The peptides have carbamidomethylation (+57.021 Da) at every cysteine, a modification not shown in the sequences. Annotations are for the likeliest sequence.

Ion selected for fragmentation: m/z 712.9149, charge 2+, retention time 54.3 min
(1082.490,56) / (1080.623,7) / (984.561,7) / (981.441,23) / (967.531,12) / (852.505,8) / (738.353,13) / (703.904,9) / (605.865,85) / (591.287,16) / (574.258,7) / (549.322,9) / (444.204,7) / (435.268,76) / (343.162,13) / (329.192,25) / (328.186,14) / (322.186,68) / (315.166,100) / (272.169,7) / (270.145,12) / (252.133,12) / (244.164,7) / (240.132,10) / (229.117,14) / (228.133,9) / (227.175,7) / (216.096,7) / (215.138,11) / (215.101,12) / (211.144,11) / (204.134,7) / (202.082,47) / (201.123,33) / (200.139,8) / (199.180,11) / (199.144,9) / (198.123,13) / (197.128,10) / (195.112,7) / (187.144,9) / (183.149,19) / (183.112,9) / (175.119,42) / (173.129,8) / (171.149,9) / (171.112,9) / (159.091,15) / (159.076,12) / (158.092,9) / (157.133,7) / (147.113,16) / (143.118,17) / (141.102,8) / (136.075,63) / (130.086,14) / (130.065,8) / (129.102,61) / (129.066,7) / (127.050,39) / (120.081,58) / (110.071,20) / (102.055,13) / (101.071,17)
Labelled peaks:
y1 +R: 175.12
y3 +PG: 329.19
y8 2+: 435.27
y9 +D: 984.56
y10 2+ +L: 549.32
y11 2+ +I: 605.87
b2 +VD: 215.10
b3 +I: 328.19
y1-NH3: 158.09
y8-NH3: 852.51
y9-NH3: 967.53
y10-NH3: 1080.62
p-H2O 2+: 703.90
Candidates:
1. VDILDSALLRPGR [99%]
PTMs: none
Elemental formula: C62H109N19O19
Backbone bonds with an ion: 6 of 12
Source protein: AAA+ ATPase domain-containing protein (PHATRDRAFT_17504, B7FPI1)
Organism: Phaeodactylum tricornutum
Observed mass: 1423.815 Da
Order not shown by the fragments: V1-D2, S6-R10, P11-G12

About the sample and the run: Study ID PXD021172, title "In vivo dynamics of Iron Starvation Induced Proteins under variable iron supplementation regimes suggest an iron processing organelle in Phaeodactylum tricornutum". Organism(s): Phaeodactylum tricornutum. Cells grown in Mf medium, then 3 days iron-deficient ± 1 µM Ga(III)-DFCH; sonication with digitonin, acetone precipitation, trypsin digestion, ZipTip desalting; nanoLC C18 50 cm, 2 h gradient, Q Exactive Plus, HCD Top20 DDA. Experimental condition: material: cells. For digestion, trypsin was used. What were the spectra measured on? Q Exactive Plus.